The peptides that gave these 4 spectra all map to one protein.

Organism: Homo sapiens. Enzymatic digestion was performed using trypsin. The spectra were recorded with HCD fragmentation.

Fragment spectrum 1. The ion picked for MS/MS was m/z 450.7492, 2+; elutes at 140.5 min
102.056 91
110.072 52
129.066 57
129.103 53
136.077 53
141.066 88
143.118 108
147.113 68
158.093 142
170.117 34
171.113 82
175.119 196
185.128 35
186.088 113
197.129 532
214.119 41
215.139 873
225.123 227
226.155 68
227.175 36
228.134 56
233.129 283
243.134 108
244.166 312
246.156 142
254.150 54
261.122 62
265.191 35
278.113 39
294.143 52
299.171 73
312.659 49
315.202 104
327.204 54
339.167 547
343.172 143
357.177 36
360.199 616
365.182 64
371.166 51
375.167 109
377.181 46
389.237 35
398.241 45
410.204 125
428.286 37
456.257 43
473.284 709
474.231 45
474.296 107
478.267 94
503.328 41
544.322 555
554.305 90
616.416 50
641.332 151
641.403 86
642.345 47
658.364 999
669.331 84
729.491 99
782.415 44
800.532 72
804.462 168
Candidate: ELNALNAR [high, 99%]
Annotation: y6 at 658.364, a2 at 215.139, y4 at 473.284, y3 at 360.199, y5 at 544.322, b3-H2O at 339.167, b2-H2O at 225.123, y1 at 175.119, y6-NH3 at 641.332, y3-NH3 at 343.172, y1-NH3 at 158.093, y2 at 246.156, b4-H2O at 410.204, internal-NA at 186.088, b2 at 243.134, a1 at 102.056, internal-LNA at 299.171, internal-LN at 228.134, y4-NH3 at 456.257, b3 at 357.177, internal-AL at 185.128

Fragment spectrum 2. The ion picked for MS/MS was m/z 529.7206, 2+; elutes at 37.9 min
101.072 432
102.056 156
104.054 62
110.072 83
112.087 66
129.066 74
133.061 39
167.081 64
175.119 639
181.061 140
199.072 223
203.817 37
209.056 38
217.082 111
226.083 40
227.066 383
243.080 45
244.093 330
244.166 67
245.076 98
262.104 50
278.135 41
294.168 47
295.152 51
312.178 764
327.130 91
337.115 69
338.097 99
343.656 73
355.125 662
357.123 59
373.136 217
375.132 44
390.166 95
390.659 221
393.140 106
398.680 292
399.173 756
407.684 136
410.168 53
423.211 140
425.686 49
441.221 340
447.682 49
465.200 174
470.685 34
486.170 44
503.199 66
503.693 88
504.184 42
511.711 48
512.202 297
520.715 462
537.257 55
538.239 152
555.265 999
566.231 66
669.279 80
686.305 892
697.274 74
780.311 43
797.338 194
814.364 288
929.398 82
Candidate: EDQMNEHR [high, 99%]
Annotation: y4 at 555.265, y5 at 686.305, y2 at 312.178, y6-NH3++ at 399.173, b3-H2O at 355.125, y1 at 175.119, precursor-H2O++ at 520.715, imm(Q) at 101.072, b2-H2O at 227.066, y3 at 441.221, internal-DQ at 244.093, y6-H2O++ at 398.680, y6 at 814.364, b3 at 373.136, y6-NH3 at 797.338, y7++ at 465.200, a1 at 102.056, y4-NH3 at 538.239, y3-H2O at 423.211, y6++ at 407.684, a2 at 217.082, b2 at 245.076, imm(H) at 110.072, y7 at 929.398, y5-NH3 at 669.279, y5++ at 343.656, imm(R-NH3) at 112.087, imm(M) at 104.054, y4-H2O at 537.257, y2-NH3 at 295.152, y2-H2O at 294.168, b4-H2O at 486.170, internal-DQM at 375.132, y4++ at 278.135

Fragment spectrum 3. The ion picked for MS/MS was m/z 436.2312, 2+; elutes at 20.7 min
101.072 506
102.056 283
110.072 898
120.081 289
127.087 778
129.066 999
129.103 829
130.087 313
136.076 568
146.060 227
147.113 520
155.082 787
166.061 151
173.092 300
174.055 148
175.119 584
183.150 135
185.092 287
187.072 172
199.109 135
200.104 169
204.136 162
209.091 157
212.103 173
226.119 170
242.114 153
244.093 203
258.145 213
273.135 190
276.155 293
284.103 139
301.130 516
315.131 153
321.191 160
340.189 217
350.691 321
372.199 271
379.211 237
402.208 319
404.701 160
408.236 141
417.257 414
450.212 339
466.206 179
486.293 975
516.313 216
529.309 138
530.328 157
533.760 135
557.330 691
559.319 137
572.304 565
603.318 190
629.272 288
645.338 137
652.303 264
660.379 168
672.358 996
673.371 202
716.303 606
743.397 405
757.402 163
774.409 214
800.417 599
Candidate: AGADAPIEK [high, 99%]
Annotation: b2 at 129.066, y6 at 672.358, y4 at 486.293, y1-H2O at 129.103, y5 at 557.330, y8 at 800.417, y1 at 147.113, a2 at 101.072, y7 at 743.397, y1-NH3 at 130.087, y2 at 276.155, imm(E) at 102.056, y7++ at 372.199, internal-PIE at 340.189, y2-H2O at 258.145, internal-GAD at 244.093, b3 at 200.104, b4 at 315.131

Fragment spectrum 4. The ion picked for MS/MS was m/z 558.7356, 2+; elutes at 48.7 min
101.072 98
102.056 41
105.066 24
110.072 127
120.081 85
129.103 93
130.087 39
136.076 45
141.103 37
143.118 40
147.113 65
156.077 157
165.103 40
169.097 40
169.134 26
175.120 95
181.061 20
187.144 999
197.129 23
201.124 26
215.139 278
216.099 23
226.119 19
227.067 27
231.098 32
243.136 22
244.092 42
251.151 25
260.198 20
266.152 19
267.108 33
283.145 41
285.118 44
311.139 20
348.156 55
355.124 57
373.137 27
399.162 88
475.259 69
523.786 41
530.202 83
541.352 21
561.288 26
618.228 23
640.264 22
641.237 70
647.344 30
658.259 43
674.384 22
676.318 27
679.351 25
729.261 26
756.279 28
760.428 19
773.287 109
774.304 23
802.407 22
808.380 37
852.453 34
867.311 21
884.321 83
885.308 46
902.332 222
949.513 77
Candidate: TLEDQMNEH [high, 99%]
Annotation: a2 at 187.144, b2 at 215.139, y7 at 902.332, y1 at 156.077, imm(H) at 110.072, y6 at 773.287, imm(Q) at 101.072, y3 at 399.162, y4 at 530.202, y7-H2O at 884.321, y5-NH3 at 641.237, internal-EDQ-H2O at 355.124, y7-NH3 at 885.308, y2 at 285.118, y5 at 658.259, internal-DQ at 244.092, imm(E) at 102.056, y2-H2O at 267.108, internal-EDQ at 373.137, internal-DQ-CO at 216.099, b2-H2O at 197.129, internal-LE at 243.136

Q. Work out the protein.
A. Myosin-7 (MYH7, P12883).